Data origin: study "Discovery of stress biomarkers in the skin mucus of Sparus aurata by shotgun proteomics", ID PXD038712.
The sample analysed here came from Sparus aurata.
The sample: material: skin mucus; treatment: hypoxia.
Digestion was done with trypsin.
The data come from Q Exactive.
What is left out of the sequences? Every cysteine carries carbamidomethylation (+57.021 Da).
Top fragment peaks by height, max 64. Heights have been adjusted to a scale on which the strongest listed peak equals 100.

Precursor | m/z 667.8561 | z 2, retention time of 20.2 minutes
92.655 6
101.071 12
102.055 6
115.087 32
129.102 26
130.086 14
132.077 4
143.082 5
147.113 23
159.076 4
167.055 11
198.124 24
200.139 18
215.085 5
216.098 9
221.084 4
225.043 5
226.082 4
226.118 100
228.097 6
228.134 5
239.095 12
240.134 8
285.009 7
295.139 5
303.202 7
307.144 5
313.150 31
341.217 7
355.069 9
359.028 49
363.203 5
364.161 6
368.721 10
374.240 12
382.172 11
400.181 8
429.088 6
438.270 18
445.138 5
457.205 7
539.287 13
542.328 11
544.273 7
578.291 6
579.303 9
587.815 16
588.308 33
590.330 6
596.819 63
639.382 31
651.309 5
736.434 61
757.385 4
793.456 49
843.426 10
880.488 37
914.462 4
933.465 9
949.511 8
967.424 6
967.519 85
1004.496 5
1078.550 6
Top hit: AAPQSSGPPPAAGVK
Chance of being right: 99%
Runners-up: none close
Molecular formula: C58H95N17O19
Monoisotopic mass: 1333.6990 Da
Intensity explained: 73%
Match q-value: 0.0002
Species: Sparus aurata
Residues whose order the peaks leave open: P10-A11, G13-V14
Ion assignments:
* 101.071 = Q immonium
* 115.087 = a2
* 129.102 = y1-H2O
* 130.086 = y1-NH3
* 143.082 = b2
* 147.113 = y1
* 198.124 = internal PQ-CO
* 216.098 = internal QS
* 226.118 = internal PQ
* 228.134 = internal AGV
* 240.134 = b3
* 295.139 = internal PQS-H2O
* 303.202 = y3
* 313.150 = internal PQS
* 363.203 = internal PPPA
* 368.721 = y8(2+)
* 374.240 = y4
* 400.181 = internal PQSS
* 457.205 = internal PQSSG
* 539.287 = y12-H2O(2+)
* 542.328 = y6
* 587.815 = y13-H2O(2+)
* 588.308 = y13-NH3(2+)
* 596.819 = y13(2+)
* 639.382 = y7
* 736.434 = y8
* 793.456 = y9
* 880.488 = y10
* 949.511 = y11-H2O
* 967.519 = y11
* 1078.550 = y12-NH3